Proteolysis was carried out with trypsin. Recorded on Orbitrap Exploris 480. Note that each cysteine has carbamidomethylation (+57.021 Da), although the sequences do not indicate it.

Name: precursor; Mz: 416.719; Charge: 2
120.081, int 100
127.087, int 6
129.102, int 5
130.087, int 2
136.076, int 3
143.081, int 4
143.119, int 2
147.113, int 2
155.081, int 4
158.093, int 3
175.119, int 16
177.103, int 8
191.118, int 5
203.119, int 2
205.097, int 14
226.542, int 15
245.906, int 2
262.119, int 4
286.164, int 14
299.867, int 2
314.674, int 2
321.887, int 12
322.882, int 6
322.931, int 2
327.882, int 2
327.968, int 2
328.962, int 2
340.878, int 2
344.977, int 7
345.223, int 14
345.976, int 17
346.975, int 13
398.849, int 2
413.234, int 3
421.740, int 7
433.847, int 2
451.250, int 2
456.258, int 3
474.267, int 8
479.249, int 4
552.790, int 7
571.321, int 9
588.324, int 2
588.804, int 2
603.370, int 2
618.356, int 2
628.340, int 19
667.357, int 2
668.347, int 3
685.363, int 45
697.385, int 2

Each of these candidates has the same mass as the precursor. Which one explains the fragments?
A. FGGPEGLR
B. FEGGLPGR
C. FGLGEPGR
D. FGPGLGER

A, sequence FGGPEGLR.

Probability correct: 0.99
Peaks accounted for:
immonium F: 120.081
GP-CO internal: 127.087
GP internal: 155.081
y1-NH3: 158.093
y1: 175.119
a2: 177.103
b2: 205.097
b3: 262.119
y5 2+: 286.164
y6 2+: 314.674
y3: 345.223
y4-H2O: 456.258
y4: 474.267
y5: 571.321
y6: 628.340
y7-H2O: 667.357
y7: 685.363